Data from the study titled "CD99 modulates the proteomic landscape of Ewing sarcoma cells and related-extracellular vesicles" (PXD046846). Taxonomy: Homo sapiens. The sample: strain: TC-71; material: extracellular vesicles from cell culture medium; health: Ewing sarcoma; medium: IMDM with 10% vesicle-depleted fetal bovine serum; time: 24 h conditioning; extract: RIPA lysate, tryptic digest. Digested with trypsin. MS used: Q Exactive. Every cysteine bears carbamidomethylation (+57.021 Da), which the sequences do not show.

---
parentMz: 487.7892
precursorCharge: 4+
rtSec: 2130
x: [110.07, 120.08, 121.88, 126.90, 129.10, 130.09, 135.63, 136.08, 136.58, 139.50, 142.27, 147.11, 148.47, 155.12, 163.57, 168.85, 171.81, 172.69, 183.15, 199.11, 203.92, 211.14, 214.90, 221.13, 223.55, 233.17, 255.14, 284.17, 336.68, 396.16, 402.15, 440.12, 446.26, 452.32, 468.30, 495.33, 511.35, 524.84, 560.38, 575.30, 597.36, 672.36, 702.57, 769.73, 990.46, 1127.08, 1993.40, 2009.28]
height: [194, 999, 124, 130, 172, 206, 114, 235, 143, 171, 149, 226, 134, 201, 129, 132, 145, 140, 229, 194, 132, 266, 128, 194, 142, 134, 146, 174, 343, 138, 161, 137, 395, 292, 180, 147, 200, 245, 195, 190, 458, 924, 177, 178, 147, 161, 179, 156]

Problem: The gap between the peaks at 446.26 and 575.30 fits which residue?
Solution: The separation is 129.04, consistent with glutamate (E) at residue mass 129.04.

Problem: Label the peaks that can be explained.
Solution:
147.11: y1
446.26: y4
575.30: y5
672.36: y6
336.68: y6^2
155.12: b1
597.36: b5
468.30: b8^2
524.84: b9^2
129.10: y1-H2O
130.09: y1-NH3
452.32: IIKP internal

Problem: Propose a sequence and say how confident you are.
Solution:
- (+26.02)-KDTIIKPLLVEPEGLEK [good, 85%]

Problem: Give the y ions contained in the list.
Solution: y1, y4, y5 and y6.

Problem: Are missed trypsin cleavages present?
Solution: The sequence shows 1: after K1.

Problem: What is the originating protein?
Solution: Alpha-2-macroglobulin (A2M, Q7SIH1, Bos taurus), residues 897 to 913.